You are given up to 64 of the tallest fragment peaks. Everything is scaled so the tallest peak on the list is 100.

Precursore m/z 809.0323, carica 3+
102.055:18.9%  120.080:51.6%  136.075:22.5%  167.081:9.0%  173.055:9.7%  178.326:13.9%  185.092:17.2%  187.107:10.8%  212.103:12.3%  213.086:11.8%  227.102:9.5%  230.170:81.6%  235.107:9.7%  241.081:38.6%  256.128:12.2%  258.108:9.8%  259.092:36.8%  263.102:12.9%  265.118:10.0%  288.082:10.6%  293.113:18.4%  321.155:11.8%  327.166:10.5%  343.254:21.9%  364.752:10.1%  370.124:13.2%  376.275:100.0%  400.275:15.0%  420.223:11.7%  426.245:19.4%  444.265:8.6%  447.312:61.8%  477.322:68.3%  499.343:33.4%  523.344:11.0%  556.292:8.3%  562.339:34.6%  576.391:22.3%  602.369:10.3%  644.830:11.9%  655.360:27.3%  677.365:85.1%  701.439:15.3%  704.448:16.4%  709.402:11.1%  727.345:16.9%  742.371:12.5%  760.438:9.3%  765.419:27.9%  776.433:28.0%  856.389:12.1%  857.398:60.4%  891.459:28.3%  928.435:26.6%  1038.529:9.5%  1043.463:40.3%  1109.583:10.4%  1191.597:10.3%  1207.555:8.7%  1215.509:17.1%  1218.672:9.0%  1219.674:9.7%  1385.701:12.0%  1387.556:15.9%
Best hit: [TMT6plex]-LGVY[Phospho]DADGDGDFDVDDAK[TMT6plex] [near certain, 99%]
Modified residues: a TMT 6/10/11-plex tag on the N-terminus, phosphorylation on Y4 and a TMT 6/10/11-plex tag on K18
Chemical formula: C96[13C]8H156N21[15N]2O41P
Monoisotopic mass: 2424.0776 Da
Share of listed intensity explained: 55%
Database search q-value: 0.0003
Taxon: Mus musculus
Precursor neutral mass: 2424.075 Da
Residues the ladder does not order: G8-D9, G10-D11
Peak identities:
102.055:18.9%[?]  120.080:51.6%[immonium F]  136.075:22.5%[immonium Y]  167.081:9.0%[?]  173.055:9.7%[DG internal]  178.326:13.9%[?]  185.092:17.2%[?]  187.107:10.8%[?]  212.103:12.3%[?]  213.086:11.8%[?]  227.102:9.5%[?]  230.170:81.6%[whole tag]  235.107:9.7%[DF-CO internal]  241.081:38.6%[?]  256.128:12.2%[?]  258.108:9.8%[?]  259.092:36.8%[?]  263.102:12.9%[DF internal]  265.118:10.0%[?]  288.082:10.6%[DGD internal]  293.113:18.4%[?]  321.155:11.8%[?]  327.166:10.5%[?]  343.254:21.9%[b1]  364.752:10.1%[?]  370.124:13.2%[?]  376.275:100.0%[y1]  400.275:15.0%[b2]  420.223:11.7%[?]  426.245:19.4%[?]  444.265:8.6%[?]  447.312:61.8%[y2]  477.322:68.3%[?]  499.343:33.4%[b3]  523.344:11.0%[?]  556.292:8.3%[?]  562.339:34.6%[y3]  576.391:22.3%[?]  602.369:10.3%[?]  644.830:11.9%[?]  655.360:27.3%[?]  677.365:85.1%[y4]  701.439:15.3%[?]  704.448:16.4%[?]  709.402:11.1%[?]  727.345:16.9%[?]  742.371:12.5%[b4]  760.438:9.3%[?]  765.419:27.9%[?]  776.433:28.0%[y5]  856.389:12.1%[?]  857.398:60.4%[b5]  891.459:28.3%[y6]  928.435:26.6%[b6]  1038.529:9.5%[y7]  1043.463:40.3%[b7]  1109.583:10.4%[?]  1191.597:10.3%[?]  1207.555:8.7%[?]  1215.509:17.1%[b9]  1218.672:9.0%[?]  1219.674:9.7%[?]  1385.701:12.0%[?]  1387.556:15.9%[b11]

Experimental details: Source organism: Mus musculus. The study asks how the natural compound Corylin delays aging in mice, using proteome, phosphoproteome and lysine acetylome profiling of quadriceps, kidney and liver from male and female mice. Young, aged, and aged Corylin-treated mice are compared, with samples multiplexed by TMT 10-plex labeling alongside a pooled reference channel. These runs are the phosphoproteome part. The sample: strain: C57BL/6J; material: quadriceps muscle; extract: TiO2 phosphopeptide enrichment (acetyl-lysine flow-through); sex: female; mixed groups: young, aged, aged + Corylin, pooled reference. The proteins were cleaved with trypsin. Data acquired on Orbitrap Fusion Lumos.